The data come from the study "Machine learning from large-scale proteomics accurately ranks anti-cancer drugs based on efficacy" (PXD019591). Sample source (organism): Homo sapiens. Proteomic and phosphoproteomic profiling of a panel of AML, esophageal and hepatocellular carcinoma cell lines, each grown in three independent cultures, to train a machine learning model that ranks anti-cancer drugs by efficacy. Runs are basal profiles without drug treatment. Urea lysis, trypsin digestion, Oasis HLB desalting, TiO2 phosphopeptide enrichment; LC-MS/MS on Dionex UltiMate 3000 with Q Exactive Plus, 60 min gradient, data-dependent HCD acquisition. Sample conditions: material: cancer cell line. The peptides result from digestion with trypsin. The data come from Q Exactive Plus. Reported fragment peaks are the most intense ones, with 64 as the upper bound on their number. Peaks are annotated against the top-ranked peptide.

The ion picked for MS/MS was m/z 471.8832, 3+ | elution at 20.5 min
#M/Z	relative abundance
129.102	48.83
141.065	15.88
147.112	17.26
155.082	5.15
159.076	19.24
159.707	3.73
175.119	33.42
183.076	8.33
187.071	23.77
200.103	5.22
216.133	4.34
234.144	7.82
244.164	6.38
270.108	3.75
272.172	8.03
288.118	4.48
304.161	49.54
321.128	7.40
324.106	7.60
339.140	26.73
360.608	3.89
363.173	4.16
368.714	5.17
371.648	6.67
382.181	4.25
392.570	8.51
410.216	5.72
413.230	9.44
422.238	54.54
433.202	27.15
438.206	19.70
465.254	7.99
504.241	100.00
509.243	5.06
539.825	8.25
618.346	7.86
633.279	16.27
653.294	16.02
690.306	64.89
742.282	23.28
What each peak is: y1 +R 175.119; y2 +E 304.161; y3 +E 433.202; y4 +A 504.241; y5 +E 633.279; y6 +G 690.306; b3 +SNH 339.140; b4 +V 438.206; b5 +A 509.243; b7 +SG 653.294; b3-H2O 321.128; b9-H2O²⁺ 382.181; a4 410.216; int AS-H2O 141.065; int AS 159.076; int GE 187.071
Matches:
1. SNHVASGAGEAEER (0.99)
Mods: none
Theoretical neutral mass: 1412.6280 Da
Bond coverage: 10 of 13
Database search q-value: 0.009
Cleavage: one end was not made by the enzyme